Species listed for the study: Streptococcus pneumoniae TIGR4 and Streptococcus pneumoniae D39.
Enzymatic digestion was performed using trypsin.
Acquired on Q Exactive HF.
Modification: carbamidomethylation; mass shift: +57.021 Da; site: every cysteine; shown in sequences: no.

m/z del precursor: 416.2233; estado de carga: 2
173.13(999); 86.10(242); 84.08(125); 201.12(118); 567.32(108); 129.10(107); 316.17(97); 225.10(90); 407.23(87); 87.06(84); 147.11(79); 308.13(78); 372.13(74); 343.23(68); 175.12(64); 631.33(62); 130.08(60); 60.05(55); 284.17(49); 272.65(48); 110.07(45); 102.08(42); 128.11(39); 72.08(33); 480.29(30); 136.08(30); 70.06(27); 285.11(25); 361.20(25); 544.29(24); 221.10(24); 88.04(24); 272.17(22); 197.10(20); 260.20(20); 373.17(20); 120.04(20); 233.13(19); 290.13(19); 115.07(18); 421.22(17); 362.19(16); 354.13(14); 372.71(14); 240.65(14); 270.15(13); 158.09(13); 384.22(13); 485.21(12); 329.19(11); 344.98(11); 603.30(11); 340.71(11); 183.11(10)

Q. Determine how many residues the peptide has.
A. The peptide has 7 residues.

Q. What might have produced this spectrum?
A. SLSHM(ox)LK
Confidence: 99%

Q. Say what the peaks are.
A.
147.11 y1
260.20 y2
407.23 y3
544.29 y4
272.65 y4^2
631.33 y5
316.17 y5^2
372.71 y6^2
201.12 b2
129.10 y1-18
343.23 y3-64
240.65 y4-64^2
567.32 y5-64
284.17 y5-64^2
340.71 y6-64^2
183.11 b2-18
173.13 a2
384.22 precursor-64^2
197.10 int(SH-28)
225.10 int(SH)
354.13 int(SHM(ox)-18)
372.13 int(SHM(ox))
86.10 L/I immonium
110.07 H immonium

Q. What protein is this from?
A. DNA-directed RNA polymerase subunit beta' (rpoC, Q04IK7, Streptococcus pneumoniae), residues 316 to 322.